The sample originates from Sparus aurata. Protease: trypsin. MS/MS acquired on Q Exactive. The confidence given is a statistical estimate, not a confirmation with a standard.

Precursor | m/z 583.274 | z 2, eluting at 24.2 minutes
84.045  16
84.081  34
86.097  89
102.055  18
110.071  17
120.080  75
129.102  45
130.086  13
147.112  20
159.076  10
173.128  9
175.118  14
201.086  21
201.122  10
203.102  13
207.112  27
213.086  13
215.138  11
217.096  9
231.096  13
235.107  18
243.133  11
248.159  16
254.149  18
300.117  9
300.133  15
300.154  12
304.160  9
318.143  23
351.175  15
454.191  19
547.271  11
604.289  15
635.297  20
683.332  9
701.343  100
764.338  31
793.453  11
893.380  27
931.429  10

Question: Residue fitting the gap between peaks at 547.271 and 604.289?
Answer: Gap: 57.018 | Match: glycine (G) | Residue mass: 57.021

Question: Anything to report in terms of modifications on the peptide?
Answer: Negative.

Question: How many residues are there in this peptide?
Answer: Peptide length = 11 residues.

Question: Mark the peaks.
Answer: y1 = 147.112, y2 = 248.159, y5 = 547.271, y6 = 604.289, y7 = 701.343, y7(2+) = 351.175, y9 = 931.429, b2 = 235.107, y1-H2O = 129.102, y1-NH3 = 130.086, y7-H2O = 683.332, b2-H2O = 217.096, b3-H2O = 318.143, a2 = 207.112, internal TE-CO = 203.102, internal TE-H2O = 213.086, internal TE = 231.096, internal PSD = 300.117, internal PGPSD = 454.191, E-H2O immonium = 84.045, K-NH3 immonium = 84.081, E immonium = 102.055, F immonium = 120.080

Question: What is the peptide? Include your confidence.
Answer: FSTEPGPSDTK - high, 99%

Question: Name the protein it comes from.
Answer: NACHT domain-containing protein (A0A671W4P2), residues 73 to 83; it is shared, with other genes numbering 25.

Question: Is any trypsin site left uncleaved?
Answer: No site was missed.

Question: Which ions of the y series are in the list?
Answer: y1, y2, y5, y6, y7 and y9.